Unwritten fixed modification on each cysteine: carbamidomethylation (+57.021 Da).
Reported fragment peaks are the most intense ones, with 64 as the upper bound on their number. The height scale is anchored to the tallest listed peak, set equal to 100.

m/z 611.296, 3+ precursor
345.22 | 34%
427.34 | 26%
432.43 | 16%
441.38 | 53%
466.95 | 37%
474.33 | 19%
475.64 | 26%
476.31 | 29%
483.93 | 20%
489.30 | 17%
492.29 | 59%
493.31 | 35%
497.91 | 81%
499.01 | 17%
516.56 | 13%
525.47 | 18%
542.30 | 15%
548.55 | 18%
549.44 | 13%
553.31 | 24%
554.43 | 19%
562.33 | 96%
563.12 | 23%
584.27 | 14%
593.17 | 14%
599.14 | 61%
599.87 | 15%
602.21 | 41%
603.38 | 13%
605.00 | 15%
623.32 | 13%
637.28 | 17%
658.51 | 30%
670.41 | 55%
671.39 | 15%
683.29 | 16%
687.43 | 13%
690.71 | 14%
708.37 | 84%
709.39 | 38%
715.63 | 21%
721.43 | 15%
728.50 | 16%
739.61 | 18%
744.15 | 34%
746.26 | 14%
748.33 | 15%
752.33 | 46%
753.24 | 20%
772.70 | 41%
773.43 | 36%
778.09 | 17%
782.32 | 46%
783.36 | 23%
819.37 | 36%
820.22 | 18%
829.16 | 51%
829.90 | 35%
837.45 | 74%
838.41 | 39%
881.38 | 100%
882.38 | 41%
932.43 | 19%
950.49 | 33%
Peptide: ASQHGSDVVIETDFGLR via the M+1 peak
Probability: 0.80
Alternatives: other 0.20
Precursor neutral mass: 1830.866 Da (M+1 peak)
Fragment ions:
b9 881.38
b11^2 562.33
y6 708.37
b10^2 497.91
y7 837.45
y4 492.29
b13^2 670.41
b9^2 441.38
b16^2 829.16
b8 782.32
b9 isotope 882.38
b15^2 or y14^2 772.70
y7 isotope 838.41
y6 isotope 709.39
b14^2 744.15
y3 345.22
y8 950.49
b8 isotope 783.36
y4-H2O 474.33
y9^2 525.47
b7 683.29
prec-H2O^3 605.00

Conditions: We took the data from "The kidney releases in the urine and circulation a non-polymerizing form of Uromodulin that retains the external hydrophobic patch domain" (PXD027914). The origin of the sample is Homo sapiens. Recorded for this sample: method: Orbitrap Fusion Lumos, trypsin digest, CID. enzyme=trypsin. For these spectra the fragmentation method was CID. MS2 resolution: low (0.5 m/z tolerance).